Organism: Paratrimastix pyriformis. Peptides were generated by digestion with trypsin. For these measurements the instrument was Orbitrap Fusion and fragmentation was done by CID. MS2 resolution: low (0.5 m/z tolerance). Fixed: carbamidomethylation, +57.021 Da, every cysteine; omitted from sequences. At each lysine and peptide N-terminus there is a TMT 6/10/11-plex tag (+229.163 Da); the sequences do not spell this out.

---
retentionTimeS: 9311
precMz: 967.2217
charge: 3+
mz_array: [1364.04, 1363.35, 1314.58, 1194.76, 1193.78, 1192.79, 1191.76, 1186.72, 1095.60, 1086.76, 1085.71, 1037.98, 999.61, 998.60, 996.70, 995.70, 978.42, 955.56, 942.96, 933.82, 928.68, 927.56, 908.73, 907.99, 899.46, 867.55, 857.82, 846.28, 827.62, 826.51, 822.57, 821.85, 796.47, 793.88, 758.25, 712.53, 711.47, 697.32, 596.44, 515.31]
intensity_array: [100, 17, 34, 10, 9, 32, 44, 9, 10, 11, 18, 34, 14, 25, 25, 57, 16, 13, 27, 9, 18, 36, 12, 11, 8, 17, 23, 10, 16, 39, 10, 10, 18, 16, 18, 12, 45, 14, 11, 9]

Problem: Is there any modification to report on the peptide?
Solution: Negative.

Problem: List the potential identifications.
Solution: {"ADPALVAQPVPLLAGATSATDPVQLVR": "confident, 99%"}

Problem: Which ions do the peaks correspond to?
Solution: 515.31 = y4, 596.44 = y5-H2O or b10(2+), 697.32 = b5, 711.47 = y6, 712.53 = y6 iso1, 758.25 = b13(2+), 793.88 = b14(2+), 796.47 = b6, 826.51 = y7, 827.62 = y7 iso1, 857.82 = b16(2+), 867.55 = b7, 907.99 = b17(2+), 927.56 = y8, 928.68 = y8 iso1, 995.70 = b8, 996.70 = b8 iso1, 998.60 = y9, 999.61 = y9 iso1, 1037.98 = b20(2+), 1085.71 = y10, 1086.76 = y10 iso1, 1095.60 = b21(2+), 1186.72 = y11, 1191.76 = b10, 1192.79 = b10 iso1, 1314.58 = y13, 1363.35 = b26(2+)

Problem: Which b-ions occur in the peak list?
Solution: b5, b6, b7, b8, b10, b13, b14, b16, b17, b20, b21 and b26.